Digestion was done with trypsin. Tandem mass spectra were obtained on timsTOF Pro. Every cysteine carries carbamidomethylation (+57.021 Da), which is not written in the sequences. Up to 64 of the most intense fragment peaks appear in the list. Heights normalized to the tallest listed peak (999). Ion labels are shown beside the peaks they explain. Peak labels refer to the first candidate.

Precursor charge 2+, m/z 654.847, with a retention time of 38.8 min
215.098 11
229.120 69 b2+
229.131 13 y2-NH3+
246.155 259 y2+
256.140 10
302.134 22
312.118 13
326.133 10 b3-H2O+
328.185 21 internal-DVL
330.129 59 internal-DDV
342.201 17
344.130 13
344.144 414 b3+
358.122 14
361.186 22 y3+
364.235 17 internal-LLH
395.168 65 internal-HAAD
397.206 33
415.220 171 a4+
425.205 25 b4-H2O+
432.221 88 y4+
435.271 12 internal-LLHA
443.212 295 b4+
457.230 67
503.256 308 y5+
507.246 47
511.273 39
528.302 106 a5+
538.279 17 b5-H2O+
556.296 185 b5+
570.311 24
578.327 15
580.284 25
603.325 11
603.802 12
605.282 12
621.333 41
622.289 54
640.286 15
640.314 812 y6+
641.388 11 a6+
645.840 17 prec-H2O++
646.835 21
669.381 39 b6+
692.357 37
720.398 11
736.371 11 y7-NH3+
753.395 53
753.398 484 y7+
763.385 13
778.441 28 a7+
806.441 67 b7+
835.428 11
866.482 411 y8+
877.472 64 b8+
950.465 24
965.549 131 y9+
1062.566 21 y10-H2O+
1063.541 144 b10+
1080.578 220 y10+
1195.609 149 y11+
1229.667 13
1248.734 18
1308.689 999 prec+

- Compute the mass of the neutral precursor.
  1307.679 Da. Working: subtract the proton mass 1.00728 from the m/z, then multiply by 2.

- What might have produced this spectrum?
  LDDVLLHAADAR 99%

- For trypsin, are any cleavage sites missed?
  No, none.

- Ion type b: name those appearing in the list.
  b2, b3, b4, b5, b6, b7, b8 and b10.

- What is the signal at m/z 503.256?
  m/z 503.256 represents y5+, namely the last 5 residues (AADAR), charge 1+.

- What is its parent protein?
  DNA gyrase subunit B (gyrB, B8GXQ0), residues 679 to 690.